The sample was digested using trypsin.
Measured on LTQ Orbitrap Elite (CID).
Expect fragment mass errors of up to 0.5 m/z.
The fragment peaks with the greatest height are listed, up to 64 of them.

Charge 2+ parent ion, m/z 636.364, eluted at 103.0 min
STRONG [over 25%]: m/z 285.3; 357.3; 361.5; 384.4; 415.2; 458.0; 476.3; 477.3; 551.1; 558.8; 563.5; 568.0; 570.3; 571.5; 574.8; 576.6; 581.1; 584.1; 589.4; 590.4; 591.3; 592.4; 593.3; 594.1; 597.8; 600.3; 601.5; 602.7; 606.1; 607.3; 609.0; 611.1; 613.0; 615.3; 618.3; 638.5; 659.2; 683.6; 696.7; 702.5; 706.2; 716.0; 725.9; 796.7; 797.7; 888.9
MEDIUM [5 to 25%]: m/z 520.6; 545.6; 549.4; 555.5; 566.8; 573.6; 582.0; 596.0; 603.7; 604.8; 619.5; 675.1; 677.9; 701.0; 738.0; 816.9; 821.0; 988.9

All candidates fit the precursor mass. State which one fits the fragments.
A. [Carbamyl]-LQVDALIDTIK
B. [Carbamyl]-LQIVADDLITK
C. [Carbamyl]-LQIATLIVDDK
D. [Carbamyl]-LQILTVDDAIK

Final answer: A, [Carbamyl]-LQVDALIDTIK. b and y ions matched in the spectrum: 11 for A, 6 for B, 8 for C and 2 for D.

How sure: 90%
Fragment annotation: 285.3 is b2+, 361.5 is y3+, 384.4 is b3+, 476.3 is y4+, 477.3 is y4+ isotope, 570.3 is b5+, 571.5 is b5+ isotope, 589.4 is y5+, 590.4 is y5+ isotope, 683.6 is b6+, 702.5 is y6+, 796.7 is b7+, 797.7 is b7+ isotope, 888.9 is y8+